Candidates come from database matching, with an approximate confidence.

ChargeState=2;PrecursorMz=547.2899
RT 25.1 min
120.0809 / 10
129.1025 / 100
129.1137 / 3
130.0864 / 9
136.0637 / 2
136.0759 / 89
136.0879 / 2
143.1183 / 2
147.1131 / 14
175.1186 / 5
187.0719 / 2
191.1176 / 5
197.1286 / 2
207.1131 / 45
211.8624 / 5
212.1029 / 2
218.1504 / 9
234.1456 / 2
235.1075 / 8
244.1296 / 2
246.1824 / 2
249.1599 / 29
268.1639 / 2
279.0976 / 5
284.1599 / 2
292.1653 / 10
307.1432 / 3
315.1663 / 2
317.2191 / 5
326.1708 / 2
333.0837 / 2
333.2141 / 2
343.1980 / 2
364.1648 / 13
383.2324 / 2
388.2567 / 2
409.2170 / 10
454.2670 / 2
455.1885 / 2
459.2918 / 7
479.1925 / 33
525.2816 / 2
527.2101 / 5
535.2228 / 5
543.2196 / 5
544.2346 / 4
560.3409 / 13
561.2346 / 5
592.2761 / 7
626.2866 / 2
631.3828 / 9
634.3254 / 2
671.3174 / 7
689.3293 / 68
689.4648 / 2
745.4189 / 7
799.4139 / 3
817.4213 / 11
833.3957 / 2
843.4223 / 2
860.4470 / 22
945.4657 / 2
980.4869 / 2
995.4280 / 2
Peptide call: LYKPLN[Deamidated]GC[Carbamidomethyl]K - confident, 99%
Mods: deamidation on N6 and carbamidomethylation on C8; Elemental formula: C49H80N12O14S; Monoisotopic mass: 1092.5638 Da; Precursor error: +1.4 ppm; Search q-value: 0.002; Source protein: Ribosome maturation factor RimP (rimP, Q18BH3); Species: Clostridioides difficile; Neutral mass: 1092.565 Da
Annotated peaks: 129.1025 = y1-H2O; 136.0759 = immonium Y; 689.3293 = y6; 479.1925 = y4; 249.1599 = a2; 147.1131 = y1; 364.1648 = y3; 817.4213 = y7; 292.1653 = int YK; 409.2170 = y7(2+); 130.0864 = y1-NH3; 592.2761 = y5; 543.2196 = int PLN[Deamidated]GC[Carbamidomethyl]; 307.1432 = y2; 980.4869 = y8; 333.0837 = int N[Deamidated]GC[Carbamidomethyl]; 454.2670 = int KPLN[Deamidated]; 326.1708 = int PLN[Deamidated]

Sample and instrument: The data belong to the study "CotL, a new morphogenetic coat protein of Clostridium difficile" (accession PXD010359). The sample material stems from Clostridioides difficile 630. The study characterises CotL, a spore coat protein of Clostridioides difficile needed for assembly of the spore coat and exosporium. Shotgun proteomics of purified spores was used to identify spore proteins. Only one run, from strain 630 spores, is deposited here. Sample details: strain: 630; material: spores; extract: total spore proteins, urea 8 M. The digestion used trypsin. Data were collected with HCD fragmentation on Q Exactive HF.